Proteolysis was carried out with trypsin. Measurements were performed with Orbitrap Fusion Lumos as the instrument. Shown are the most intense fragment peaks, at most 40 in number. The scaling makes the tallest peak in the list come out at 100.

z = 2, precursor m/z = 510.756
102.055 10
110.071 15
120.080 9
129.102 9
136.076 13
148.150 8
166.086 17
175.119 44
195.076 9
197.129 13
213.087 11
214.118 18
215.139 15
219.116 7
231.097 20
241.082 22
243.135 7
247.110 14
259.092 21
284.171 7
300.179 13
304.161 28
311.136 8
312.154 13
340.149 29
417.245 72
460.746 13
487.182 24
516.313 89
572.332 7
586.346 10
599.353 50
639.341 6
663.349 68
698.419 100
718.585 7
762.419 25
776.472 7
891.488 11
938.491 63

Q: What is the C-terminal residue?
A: R (arginine).

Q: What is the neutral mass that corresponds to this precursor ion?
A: 1019.497 Da [(m/z − 1.00728) × 2].

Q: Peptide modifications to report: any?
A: Yes, it bears oxidation on M4.

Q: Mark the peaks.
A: {"102.06": "a1", "175.12": "y1", "215.14": "int LE-28", "219.12": "int VM[Oxidation]-28", "231.10": "a2", "241.08": "b2-18", "243.14": "int LE", "247.11": "int VM[Oxidation]", "259.09": "b2", "304.16": "y2", "340.15": "b3-18", "417.25": "y3", "487.18": "b4-18", "516.31": "y4", "599.35": "y5-64", "663.35": "y5", "698.42": "y6-64", "762.42": "y6"}

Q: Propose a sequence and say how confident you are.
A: EEVM[Oxidation]VLER
Assignment confidence: 99%
Lower-ranked matches: none close

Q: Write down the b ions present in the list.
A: b2.

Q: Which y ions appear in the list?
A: y1, y2, y3, y4, y5 and y6.

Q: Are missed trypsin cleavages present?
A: None.

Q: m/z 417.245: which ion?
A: m/z 417.245 is due to y3, that is, the last 3 residues (LER), charge 1+.